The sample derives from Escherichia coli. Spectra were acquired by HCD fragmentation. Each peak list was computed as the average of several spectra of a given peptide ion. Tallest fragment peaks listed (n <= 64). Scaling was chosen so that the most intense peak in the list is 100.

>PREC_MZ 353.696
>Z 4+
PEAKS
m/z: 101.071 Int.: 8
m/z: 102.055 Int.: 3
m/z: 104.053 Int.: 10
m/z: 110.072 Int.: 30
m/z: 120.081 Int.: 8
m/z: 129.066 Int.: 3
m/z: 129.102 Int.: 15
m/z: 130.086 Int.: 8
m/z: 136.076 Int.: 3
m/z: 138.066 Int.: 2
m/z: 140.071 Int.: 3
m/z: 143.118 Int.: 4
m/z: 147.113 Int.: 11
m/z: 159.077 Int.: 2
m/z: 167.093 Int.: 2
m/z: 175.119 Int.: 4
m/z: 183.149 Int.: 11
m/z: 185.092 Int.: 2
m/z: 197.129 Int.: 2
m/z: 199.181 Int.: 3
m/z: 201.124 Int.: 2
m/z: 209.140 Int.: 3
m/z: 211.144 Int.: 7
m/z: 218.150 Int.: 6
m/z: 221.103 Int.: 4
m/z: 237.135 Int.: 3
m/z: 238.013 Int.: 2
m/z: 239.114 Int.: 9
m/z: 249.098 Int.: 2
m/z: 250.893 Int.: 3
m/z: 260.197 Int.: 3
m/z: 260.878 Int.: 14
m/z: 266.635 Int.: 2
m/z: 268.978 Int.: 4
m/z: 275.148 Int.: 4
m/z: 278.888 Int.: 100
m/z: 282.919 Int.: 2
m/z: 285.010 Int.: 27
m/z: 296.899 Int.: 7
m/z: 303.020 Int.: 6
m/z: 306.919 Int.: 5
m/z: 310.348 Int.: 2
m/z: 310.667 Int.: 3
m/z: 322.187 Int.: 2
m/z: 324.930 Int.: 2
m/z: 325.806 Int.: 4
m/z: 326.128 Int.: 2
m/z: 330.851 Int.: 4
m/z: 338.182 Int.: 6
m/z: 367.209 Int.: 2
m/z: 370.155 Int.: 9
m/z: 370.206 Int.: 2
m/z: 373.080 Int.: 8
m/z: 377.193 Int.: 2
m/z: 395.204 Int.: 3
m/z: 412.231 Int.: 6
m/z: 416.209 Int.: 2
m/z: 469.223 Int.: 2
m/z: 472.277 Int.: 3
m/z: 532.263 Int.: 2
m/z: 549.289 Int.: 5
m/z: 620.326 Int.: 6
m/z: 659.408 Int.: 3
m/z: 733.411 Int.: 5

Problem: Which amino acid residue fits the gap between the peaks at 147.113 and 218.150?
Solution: It works out to 71.037, which fits alanine (A) (residue mass 71.037).

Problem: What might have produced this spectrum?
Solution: MTHVPLLAHGHAK
ID confidence: very high
Not ruled out: none

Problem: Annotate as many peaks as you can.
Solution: 147.11 = y1 +K, 218.15 = y2 +A, 412.23 = y4 +GH, 549.29 = y5 +H, 275.15 = y5 2+, 620.33 = y6 +A, 310.67 = y6 2+, 733.41 = y7 +L, 367.21 = y7 2+, 472.28 = y9 2+ +PL, 370.16 = b3 +MTH, 469.22 = b4 +V, 129.10 = y1-H2O, 130.09 = y1-NH3, 201.12 = y2-NH3, 338.18 = y3-NH3, 395.20 = y4-NH3, 532.26 = y5-NH3, 266.64 = y5-NH3 2+, 322.19 = LAH internal, 104.05 = imm. M, 110.07 = imm. H